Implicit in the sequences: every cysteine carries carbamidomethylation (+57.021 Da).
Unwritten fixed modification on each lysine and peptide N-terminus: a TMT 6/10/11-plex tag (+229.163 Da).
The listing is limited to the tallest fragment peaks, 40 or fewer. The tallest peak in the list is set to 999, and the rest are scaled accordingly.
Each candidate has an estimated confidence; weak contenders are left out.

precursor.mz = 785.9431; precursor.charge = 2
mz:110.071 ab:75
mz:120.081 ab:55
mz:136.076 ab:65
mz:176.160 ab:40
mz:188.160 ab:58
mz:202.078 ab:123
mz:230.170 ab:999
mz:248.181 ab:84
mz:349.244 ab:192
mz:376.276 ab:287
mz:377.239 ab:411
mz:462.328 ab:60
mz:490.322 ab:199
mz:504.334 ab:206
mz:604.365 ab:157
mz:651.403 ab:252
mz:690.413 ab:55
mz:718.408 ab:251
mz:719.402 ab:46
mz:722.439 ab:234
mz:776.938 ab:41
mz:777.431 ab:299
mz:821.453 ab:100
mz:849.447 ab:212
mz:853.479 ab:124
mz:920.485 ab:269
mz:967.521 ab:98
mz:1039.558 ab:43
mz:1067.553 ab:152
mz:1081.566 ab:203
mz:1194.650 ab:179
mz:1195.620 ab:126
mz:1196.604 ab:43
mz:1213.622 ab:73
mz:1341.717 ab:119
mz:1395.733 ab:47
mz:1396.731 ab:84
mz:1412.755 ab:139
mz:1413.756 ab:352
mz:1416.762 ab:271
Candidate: FLNNMAFQK, probability 99%
Mods: only the fixed ones
Chemical formula: C67[13C]8H117N15[15N]2O17S
Mass error: -1.7 ppm
Ions assigned:
376.276  y1
504.334  y2
651.403  y3
722.439  y4
853.479  y5
967.521  y6
1081.566  y7
1194.650  y8
377.239  b1
490.322  b2
604.365  b3
718.408  b4
849.447  b5
920.485  b6
1067.553  b7
1195.620  b8
349.244  a1
462.328  a2
690.413  a4
821.453  a5
1039.558  a7
776.938  precursor-H2O++
777.431  precursor-NH3++
120.081  imm F
230.170  intact tag

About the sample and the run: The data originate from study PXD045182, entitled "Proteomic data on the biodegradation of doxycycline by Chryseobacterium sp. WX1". Material from Chryseobacterium sp. P567 was analysed. Experimental condition: strain: WX1; material: cells; time: 24 h; medium: doxycycline degradation medium. Protease for the digest: trypsin. Measured on Orbitrap Exploris 480 (HCD).